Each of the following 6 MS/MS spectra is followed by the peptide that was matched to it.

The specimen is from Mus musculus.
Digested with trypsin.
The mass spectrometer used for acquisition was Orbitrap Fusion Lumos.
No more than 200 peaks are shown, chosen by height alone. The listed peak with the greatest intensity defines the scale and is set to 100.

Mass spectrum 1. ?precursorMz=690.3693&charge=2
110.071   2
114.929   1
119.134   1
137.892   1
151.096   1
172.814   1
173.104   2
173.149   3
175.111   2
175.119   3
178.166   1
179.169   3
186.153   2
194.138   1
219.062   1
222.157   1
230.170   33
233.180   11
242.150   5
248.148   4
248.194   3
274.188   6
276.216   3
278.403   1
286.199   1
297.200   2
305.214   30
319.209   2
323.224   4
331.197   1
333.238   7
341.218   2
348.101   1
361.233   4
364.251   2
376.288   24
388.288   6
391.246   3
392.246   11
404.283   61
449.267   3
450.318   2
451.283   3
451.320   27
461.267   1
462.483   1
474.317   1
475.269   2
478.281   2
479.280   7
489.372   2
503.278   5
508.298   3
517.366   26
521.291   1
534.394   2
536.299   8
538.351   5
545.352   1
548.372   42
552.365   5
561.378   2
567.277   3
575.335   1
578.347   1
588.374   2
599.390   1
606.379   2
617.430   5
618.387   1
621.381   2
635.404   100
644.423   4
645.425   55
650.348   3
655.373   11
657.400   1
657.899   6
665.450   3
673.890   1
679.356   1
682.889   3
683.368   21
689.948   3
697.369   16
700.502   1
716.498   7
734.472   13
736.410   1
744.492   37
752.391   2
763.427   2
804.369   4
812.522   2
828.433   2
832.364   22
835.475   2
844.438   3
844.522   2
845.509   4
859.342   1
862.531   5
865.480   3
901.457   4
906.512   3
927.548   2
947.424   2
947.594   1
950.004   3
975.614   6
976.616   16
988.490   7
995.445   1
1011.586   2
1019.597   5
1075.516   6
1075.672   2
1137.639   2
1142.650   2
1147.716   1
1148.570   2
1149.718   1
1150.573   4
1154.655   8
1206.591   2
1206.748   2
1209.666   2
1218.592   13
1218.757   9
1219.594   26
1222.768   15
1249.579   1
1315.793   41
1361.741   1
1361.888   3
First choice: [+304.2071]-SSGFC[+45.9877]PK[+304.2071], probability 90%
Organism: Mus musculus
Neutral mass: 1378.724 Da
Assignments:
- 305.214: tag ion
- 364.251: a1
- 392.246: b1
- 451.283: a2
- 451.320: y1
- 461.267: b2-H2O
- 479.280: b2
- 536.299: b3
- 548.372: y2
- 655.373: a4
- 679.356: y3-H2O
- 683.368: b4
- 697.369: y3
- 804.369: a5
- 832.364: b5
- 844.438: y4
- 901.457: y5
- 988.490: y6

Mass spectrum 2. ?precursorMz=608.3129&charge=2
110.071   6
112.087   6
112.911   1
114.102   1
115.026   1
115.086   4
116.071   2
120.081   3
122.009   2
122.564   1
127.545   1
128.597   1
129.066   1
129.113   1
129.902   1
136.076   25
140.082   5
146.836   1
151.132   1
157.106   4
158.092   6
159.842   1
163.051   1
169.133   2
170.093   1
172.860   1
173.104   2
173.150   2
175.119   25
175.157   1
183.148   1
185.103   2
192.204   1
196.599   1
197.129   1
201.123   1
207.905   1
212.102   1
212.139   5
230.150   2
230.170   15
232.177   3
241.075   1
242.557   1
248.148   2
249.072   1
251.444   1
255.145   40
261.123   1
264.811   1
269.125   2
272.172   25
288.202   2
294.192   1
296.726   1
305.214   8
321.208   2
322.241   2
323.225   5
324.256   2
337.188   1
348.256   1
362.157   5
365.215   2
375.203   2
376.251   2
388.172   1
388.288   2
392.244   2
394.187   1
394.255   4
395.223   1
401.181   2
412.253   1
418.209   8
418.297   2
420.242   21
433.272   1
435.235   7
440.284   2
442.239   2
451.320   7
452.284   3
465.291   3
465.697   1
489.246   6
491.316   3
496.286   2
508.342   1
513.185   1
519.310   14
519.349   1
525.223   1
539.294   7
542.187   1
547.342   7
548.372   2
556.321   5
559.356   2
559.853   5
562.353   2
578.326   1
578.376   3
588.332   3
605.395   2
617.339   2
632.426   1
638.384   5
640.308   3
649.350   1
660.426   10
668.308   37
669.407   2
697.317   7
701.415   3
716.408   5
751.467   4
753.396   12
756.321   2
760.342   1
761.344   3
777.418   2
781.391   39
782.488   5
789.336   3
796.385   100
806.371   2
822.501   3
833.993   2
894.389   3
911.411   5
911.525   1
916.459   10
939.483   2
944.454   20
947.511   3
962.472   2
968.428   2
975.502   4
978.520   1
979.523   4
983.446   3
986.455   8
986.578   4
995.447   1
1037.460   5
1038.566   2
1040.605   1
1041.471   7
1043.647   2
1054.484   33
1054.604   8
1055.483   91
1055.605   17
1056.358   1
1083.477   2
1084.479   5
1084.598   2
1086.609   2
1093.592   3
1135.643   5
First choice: [+304.2071]-DVC[+45.9877]LYPR, probability 90%
Organism: Mus musculus
Neutral mass: 1214.611 Da
Assignments:
- 112.087: Imm-R-NH3
- 129.113: Imm-R
- 136.076: Imm-Y
- 158.092: y1-NH3
- 175.119: y1
- 249.072: int VC[+45.9877]
- 255.145: y2-NH3
- 261.123: int YP
- 272.172: y2
- 305.214: tag ion
- 362.157: int VC[+45.9877]L
- 392.244: a1
- 418.209: y3-NH3
- 420.242: b1
- 435.235: y3
- 491.316: a2
- 519.310: b2
- 525.223: int VC[+45.9877]LY
- 640.308: a3
- 668.308: b3
- 697.317: y5
- 753.396: a4
- 781.391: b4
- 796.385: y6
- 916.459: a5
- 944.454: b5

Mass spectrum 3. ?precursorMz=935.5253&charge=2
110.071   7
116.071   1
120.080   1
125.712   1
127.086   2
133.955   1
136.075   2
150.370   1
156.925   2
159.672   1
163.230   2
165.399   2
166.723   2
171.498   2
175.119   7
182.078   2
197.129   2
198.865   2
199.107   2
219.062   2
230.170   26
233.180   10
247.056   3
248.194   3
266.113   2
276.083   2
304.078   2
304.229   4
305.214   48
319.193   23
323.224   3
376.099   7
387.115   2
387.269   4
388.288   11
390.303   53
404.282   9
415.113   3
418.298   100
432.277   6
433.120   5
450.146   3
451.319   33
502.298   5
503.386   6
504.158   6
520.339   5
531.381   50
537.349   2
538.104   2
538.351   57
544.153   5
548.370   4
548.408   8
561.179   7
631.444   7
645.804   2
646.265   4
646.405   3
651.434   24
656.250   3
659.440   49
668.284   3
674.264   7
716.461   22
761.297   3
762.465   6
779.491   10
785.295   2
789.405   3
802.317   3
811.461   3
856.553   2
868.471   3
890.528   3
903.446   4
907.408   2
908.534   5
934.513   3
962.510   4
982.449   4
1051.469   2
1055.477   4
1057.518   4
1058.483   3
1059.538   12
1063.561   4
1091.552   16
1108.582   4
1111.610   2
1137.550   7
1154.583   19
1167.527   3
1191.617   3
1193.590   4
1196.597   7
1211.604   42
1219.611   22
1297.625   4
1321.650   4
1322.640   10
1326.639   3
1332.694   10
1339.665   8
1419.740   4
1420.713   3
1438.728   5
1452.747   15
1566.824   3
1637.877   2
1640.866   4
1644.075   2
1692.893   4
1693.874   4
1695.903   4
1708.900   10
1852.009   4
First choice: [+304.2071]-ILQGPC[+45.9877]EQISK[+304.2071], probability 90%
Organism: Mus musculus
Neutral mass: 1869.036 Da
Assignments:
- 219.062: int PC[+45.9877]-CO
- 247.056: int PC[+45.9877]
- 304.078: int GPC[+45.9877]
- 305.214: tag ion
- 376.099: int PC[+45.9877]E
- 390.303: a1
- 418.298: b1
- 433.120: int GPC[+45.9877]E
- 451.319: y1
- 503.386: a2
- 504.158: int PC[+45.9877]EQ
- 520.339: y2-H2O
- 531.381: b2
- 538.351: y2
- 631.444: a3
- 651.434: y3
- 659.440: b3
- 716.461: b4
- 762.465: y4-NH3
- 779.491: y4
- 890.528: y5-H2O
- 908.534: y5
- 934.513: a6
- 962.510: b6
- 1063.561: a7
- 1091.552: b7
- 1137.550: y7-NH3
- 1154.583: y7
- 1191.617: a8
- 1193.590: y8-H2O
- 1211.604: y8
- 1219.611: b8
- 1321.650: y9-H2O
- 1322.640: y9-NH3
- 1332.694: b9
- 1339.665: y9
- 1452.747: y10

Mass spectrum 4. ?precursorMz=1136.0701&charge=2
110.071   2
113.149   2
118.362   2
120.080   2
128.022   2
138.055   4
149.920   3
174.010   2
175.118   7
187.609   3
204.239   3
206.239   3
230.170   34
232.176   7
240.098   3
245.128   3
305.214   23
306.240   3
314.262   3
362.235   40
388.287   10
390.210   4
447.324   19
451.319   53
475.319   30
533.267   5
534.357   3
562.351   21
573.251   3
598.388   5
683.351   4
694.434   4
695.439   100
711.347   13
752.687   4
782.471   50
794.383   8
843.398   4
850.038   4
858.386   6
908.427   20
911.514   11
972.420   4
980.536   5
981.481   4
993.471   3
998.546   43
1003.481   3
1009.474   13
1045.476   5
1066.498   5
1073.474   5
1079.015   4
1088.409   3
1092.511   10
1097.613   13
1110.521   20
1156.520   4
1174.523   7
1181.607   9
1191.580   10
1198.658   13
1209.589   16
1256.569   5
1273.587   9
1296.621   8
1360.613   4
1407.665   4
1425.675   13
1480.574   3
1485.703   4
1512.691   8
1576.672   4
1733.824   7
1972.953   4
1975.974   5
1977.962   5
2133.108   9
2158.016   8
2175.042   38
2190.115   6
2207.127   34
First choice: [+304.2071]-GISC[+45.9877]M[+15.9949]NTTVSESPFK[+304.2071], probability 90%
Organism: Mus musculus
Neutral mass: 2270.126 Da
Assignments:
- 120.080: Imm-F
- 245.128: int PF
- 305.214: tag ion
- 362.235: b1
- 447.324: a2
- 451.319: y1
- 475.319: b2
- 534.357: a3
- 562.351: b3
- 598.388: y2
- 683.351: a4
- 695.439: y3
- 711.347: b4
- 782.471: y4
- 794.383: b5-CH4SO
- 858.386: b5
- 908.427: b6-CH4SO
- 911.514: y5
- 972.420: b6
- 980.536: y6-H2O
- 998.546: y6
- 1009.474: b7-CH4SO
- 1045.476: a7
- 1073.474: b7
- 1097.613: y7
- 1110.521: b8-CH4SO
- 1156.520: b8-H2O
- 1174.523: b8
- 1198.658: y8
- 1209.589: b9-CH4SO
- 1256.569: b9-NH3
- 1273.587: b9
- 1296.621: b10-CH4SO
- 1360.613: b10
- 1512.691: b12-CH4SO

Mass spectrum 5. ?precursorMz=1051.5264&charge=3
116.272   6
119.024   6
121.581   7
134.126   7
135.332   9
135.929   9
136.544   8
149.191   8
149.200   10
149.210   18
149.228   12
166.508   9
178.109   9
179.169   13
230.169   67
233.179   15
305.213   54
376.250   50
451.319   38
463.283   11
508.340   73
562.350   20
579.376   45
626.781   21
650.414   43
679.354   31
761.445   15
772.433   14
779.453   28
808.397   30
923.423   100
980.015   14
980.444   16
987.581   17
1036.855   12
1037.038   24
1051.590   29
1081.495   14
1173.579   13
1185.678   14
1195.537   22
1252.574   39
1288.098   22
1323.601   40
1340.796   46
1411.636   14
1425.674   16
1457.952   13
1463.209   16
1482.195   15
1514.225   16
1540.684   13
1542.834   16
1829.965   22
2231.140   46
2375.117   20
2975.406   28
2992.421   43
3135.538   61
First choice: [+304.2071]-ASSEEDGTNGASEASDEK[+304.2071]EAAGK[+304.2071], probability 99%
Mods: a TMTpro tag on the N-terminus, a TMTpro tag on K18 and a TMTpro tag on K23
Precursor mass error: -0.0 ppm
Organism: Mus musculus
Neutral mass: 3151.557 Da
Assignments:
- 305.213: tag ion
- 376.250: b1
- 451.319: y1
- 463.283: b2
- 508.340: y2
- 562.350: y3-NH3
- 579.376: y3
- 650.414: y4
- 679.354: b4
- 761.445: y5-H2O
- 779.453: y5
- 808.397: b5
- 923.423: b6
- 980.444: b7
- 1081.495: b8
- 1195.537: b9
- 1323.601: b11
- 1340.796: y7
- 1829.965: y12

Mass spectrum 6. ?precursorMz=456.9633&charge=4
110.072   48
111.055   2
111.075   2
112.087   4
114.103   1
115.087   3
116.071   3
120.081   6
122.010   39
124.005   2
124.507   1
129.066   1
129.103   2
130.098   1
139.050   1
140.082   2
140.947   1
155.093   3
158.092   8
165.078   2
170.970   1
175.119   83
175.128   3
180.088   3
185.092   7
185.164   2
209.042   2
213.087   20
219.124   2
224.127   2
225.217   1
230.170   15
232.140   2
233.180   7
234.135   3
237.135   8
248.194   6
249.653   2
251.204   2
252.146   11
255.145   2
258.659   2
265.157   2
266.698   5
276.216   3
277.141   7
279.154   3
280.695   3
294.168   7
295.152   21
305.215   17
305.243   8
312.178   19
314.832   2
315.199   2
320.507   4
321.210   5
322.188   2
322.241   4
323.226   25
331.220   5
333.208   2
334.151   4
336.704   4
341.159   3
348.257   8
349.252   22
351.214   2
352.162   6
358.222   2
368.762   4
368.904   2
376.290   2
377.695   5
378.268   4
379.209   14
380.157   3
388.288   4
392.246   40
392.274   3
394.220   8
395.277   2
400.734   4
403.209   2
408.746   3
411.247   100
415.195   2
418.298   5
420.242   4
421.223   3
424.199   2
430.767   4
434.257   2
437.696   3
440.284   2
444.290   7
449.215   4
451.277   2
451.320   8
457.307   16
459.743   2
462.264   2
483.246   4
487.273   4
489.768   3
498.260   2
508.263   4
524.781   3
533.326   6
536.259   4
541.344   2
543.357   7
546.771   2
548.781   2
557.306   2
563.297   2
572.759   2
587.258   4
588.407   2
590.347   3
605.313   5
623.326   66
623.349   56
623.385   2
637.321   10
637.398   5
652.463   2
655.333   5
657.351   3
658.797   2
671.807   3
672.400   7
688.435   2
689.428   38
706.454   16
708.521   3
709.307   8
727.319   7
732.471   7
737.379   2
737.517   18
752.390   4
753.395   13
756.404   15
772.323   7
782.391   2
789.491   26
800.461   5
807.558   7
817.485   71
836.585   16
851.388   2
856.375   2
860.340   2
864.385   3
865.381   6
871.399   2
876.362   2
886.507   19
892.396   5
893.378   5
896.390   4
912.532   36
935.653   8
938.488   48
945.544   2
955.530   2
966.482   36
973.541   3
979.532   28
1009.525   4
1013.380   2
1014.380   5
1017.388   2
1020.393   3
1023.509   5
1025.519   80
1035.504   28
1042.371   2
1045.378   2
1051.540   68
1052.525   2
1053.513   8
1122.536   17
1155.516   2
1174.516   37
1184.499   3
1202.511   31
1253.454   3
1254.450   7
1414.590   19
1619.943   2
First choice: [+304.2071]-RVEQC[+45.9877]SC[+45.9877]PDVHR, probability 90%
Organism: Mus musculus
Neutral mass: 1823.824 Da
Assignments:
- 110.072: Imm-H
- 111.075: Imm-H iso1
- 112.087: Imm-R-NH3
- 158.092: y1-NH3
- 175.119: y1
- 280.695: b2^2+
- 294.168: y2-H2O
- 295.152: y2-NH3
- 305.215: tag ion
- 312.178: y2
- 336.704: b3-NH3^2+
- 352.162: int DVH
- 394.220: y3-NH3
- 400.734: b4-NH3^2+
- 411.247: y3
- 449.215: int PDVH
- 508.263: y4-H2O
- 543.357: b2-NH3
- 605.313: y5-H2O
- 623.326: y5
- 672.400: b3-NH3
- 689.428: b3
- 772.323: y6
- 789.491: a4
- 800.461: b4-NH3
- 817.485: b4
- 938.488: a5
- 966.482: b5
- 1025.519: a6
- 1035.504: b6-H2O
- 1053.513: b6
- 1174.516: a7
- 1184.499: b7-H2O
- 1202.511: b7
- 1414.590: b9